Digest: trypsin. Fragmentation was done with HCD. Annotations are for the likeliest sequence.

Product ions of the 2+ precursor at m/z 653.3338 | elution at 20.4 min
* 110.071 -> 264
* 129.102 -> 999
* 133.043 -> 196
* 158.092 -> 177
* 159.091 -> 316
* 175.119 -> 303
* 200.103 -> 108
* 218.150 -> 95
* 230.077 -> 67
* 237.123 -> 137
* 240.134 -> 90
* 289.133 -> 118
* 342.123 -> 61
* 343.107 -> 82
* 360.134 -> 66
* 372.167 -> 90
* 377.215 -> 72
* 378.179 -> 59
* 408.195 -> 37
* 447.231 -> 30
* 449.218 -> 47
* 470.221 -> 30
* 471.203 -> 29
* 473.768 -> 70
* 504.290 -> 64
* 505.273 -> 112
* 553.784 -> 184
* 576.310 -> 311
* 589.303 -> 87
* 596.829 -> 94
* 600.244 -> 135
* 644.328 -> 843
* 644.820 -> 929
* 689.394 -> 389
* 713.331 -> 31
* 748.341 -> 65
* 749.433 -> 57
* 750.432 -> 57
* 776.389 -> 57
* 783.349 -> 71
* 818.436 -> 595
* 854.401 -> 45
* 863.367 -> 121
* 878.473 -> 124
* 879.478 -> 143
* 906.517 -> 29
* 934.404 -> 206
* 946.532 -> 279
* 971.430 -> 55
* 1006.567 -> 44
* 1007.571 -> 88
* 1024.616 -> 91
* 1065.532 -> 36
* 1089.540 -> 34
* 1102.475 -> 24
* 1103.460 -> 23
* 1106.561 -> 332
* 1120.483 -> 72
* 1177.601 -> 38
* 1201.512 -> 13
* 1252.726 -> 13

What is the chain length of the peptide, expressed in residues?
Residues: 11.

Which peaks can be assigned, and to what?
ion	m/z
imm C(cam)	133.04
y1-NH3	158.09
y1	175.12
b2	200.10
int. C[Carbamidomethyl]K	289.13
b3-H2O	342.12
b3-NH3	343.11
b3	360.13
y3	377.22
b4-H2O	470.22
b4-NH3	471.20
y8++	473.77
y4	505.27
y9++	553.78
y5	576.31
y10++	589.30
b5-NH3	600.24
prec-H2O++	644.33
prec-NH3++	644.82
y6	689.39
b6-NH3	713.33
y7	818.44
y8	946.53
y9-NH3	1089.54
y9	1106.56
y10	1177.60

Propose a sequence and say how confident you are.
QAC[Carbamidomethyl]KELAQTTR
P(correct): 0.99

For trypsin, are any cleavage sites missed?
Cleavage was missed after K4, for a total of 1.

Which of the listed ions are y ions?
y1, y3, y4, y5, y6, y7, y8, y9 and y10.

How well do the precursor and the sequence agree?
m/z (calc) = 653.3326; error = +1.8 ppm.

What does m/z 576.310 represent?
The ion y5 gives the peak at m/z 576.310; it corresponds to the last 5 residues (AQTTR), charge 1+.